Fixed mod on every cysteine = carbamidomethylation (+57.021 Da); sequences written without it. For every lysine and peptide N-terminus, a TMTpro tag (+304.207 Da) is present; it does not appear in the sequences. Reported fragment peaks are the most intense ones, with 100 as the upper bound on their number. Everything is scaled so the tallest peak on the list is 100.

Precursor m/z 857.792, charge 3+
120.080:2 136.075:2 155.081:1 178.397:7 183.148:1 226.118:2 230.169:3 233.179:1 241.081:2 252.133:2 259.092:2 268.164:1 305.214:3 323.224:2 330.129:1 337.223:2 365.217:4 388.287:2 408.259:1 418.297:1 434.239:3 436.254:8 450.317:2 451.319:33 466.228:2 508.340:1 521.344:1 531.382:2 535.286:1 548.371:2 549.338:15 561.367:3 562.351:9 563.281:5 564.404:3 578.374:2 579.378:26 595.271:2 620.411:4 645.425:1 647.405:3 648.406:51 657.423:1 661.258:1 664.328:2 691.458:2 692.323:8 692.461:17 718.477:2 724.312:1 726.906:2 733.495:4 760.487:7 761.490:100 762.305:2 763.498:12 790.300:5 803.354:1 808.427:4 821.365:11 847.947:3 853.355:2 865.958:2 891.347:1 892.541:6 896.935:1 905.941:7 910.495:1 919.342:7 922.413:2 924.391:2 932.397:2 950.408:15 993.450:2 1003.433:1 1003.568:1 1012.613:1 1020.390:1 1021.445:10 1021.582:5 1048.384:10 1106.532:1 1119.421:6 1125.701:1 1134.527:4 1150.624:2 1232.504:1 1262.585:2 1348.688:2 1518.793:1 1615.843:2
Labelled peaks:
m/z 451.32: y1 +K
m/z 579.38: y2 +Q
m/z 692.46: y3 +L
m/z 763.50: y4 +A
m/z 892.54: y5 +E
m/z 1021.58: y6 +E
m/z 1150.62: y7 +E
m/z 905.94: y13^2
m/z 436.25: b1 +M
m/z 549.34: b2 +L
m/z 648.41: b3 +V
m/z 761.49: b4 +I
m/z 1012.61: b7 +PPG
m/z 1125.70: b8 +L
m/z 561.37: y2-18
m/z 562.35: y2-17
m/z 1003.57: y6-18
m/z 1348.69: y9-98
m/z 1518.79: y11-98
m/z 1615.84: y12-98
m/z 808.43: y12-98^2
m/z 896.94: y13-18^2
m/z 408.26: a1
m/z 521.34: a2
m/z 620.41: a3
m/z 733.50: a4
m/z 155.08: internal PG
m/z 241.08: internal EE-18
m/z 252.13: internal PPG
m/z 259.09: internal EE
m/z 268.16: internal PGL
m/z 330.13: internal EEA
m/z 365.22: internal IPPG
m/z 661.26: internal PPGLS(+79.97)E
m/z 305.21: tag ion
Match: MLVIPPGLS(+79.97)EEEEALQK (prob. 0.99)
Mods: phosphorylation on S9 | Chemical formula: C99[13C]14H190N21[15N]4O37PS | Calculated mass: 2570.3564 Da | Matched intensity: 66% | Cleavages seen: 13 of 16 | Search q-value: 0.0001 | Source protein: Negative elongation factor E (NELFE, P18615) | Location: 1-17

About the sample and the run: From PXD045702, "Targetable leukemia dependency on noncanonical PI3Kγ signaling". The material is from Homo sapiens. Sample conditions: extract: phosphopeptide enrichment (Fe-NTA). The sample was digested using trypsin. MS instrument: Orbitrap Fusion Lumos | fragmentation: HCD.